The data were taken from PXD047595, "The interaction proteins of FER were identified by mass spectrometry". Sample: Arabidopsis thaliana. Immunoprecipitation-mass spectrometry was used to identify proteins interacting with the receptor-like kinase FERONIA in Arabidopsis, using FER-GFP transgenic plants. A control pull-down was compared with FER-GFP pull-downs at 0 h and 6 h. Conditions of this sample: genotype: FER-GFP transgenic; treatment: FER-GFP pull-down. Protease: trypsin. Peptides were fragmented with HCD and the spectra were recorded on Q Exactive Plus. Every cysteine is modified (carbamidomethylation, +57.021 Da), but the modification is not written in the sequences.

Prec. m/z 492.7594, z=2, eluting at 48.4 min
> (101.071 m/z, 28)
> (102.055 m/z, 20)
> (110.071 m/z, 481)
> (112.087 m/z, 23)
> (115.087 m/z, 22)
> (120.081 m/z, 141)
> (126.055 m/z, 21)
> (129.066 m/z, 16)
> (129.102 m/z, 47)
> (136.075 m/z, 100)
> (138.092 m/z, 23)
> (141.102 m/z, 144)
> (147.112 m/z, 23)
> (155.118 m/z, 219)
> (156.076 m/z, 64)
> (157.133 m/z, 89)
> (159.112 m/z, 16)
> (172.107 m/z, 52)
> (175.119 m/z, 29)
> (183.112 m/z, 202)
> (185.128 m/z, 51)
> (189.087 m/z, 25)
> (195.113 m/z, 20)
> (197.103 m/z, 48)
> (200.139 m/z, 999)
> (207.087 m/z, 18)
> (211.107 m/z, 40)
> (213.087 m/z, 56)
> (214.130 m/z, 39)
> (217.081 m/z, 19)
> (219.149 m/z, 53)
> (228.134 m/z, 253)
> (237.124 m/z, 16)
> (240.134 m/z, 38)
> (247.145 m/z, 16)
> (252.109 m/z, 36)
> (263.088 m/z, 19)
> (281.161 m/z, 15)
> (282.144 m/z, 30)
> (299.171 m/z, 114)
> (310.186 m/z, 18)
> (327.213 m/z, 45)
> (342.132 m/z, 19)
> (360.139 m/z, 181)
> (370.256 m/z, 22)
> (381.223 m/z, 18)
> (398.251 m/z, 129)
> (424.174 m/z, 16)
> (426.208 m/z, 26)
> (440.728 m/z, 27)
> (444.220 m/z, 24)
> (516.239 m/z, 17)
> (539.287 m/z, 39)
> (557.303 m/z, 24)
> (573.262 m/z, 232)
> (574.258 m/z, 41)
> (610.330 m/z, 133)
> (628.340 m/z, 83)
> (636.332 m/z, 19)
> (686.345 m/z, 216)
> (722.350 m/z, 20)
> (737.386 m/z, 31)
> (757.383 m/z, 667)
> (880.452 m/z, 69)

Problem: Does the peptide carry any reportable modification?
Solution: No reportable modification.

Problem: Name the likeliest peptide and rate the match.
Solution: {"NIAIGRPDE": "confident, 99%"}

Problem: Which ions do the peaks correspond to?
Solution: 263.088 [y(2)], 360.139 [y(3)], 516.239 [y(4)], 573.262 [y(5)], 686.345 [y(6)], 757.383 [y(7)], 228.134 [b(2)], 299.171 [b(3)], 342.132 [y(3)-H2O], 211.107 [b(2)-NH3], 281.161 [b(3)-H2O], 282.144 [b(3)-NH3], 200.139 [a(2)], 157.133 [IA-CO internal], 185.128 [IA internal], 213.087 [PD internal], 214.130 [GR internal], 327.213 [IGR internal], 398.251 [AIGR internal], 426.208 [GRPD internal], 102.055 [imm. E], 112.087 [imm. R-NH3]

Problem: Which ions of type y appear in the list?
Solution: y2, y3, y4, y5, y6 and y7.

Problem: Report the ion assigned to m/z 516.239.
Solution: The ion y(4) gives the peak at m/z 516.239; it corresponds to the last 4 residues (RPDE), charge 1+.